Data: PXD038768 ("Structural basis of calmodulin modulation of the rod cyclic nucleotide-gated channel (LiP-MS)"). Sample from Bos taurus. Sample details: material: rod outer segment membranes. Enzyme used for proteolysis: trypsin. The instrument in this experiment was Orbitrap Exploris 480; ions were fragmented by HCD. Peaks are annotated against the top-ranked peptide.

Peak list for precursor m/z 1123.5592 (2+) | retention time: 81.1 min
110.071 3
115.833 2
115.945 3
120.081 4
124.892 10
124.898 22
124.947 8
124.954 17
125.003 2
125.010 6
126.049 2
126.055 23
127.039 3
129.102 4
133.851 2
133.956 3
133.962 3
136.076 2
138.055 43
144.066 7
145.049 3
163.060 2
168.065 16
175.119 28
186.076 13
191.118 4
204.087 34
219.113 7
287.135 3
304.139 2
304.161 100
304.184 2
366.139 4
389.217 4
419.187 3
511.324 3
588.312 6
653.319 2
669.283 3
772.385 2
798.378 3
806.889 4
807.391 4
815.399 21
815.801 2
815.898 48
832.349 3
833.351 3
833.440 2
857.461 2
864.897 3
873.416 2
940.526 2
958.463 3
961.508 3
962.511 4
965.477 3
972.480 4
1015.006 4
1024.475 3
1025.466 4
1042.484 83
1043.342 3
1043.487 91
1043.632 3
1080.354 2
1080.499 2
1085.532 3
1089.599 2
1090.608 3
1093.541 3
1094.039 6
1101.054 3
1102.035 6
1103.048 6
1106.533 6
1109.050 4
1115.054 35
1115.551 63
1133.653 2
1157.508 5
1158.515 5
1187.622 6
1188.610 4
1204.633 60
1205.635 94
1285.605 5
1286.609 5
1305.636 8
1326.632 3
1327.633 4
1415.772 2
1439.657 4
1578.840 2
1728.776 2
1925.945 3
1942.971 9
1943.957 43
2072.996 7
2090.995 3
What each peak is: 120.081 (imm(F)), 136.076 (imm(Y)), 175.119 (y1), 191.118 (a2), 219.113 (b2), 287.135 (y2-NH3), 304.161 (y2), 389.217 (b4), 419.187 (y3), 669.283 (y5), 806.889 (y13-NH3^2), 807.391 (y13-NH3^2 13C), 815.399 (y13^2), 832.349 (y6), 961.508 (b9), 1024.475 (y8-H2O), 1042.484 (y8), 1043.487 (y8 13C), 1089.599 (b10), 1090.608 (b10 13C), 1115.054 (precursor-NH3^2), 1115.551 (precursor-NH3^2 13C), 1157.508 (y9), 1158.515 (y9 13C), 1204.633 (b11), 1285.605 (y10), 1286.609 (y10 13C)
Call: AFLGIDSTRKDPIYSYDER
Chance of being right: 99%
Next best: none found
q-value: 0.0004
From protein: Retinal-specific phospholipid-transporting ATPase ABCA4 (ABCA4, F1MWM0)
Residues: 347-365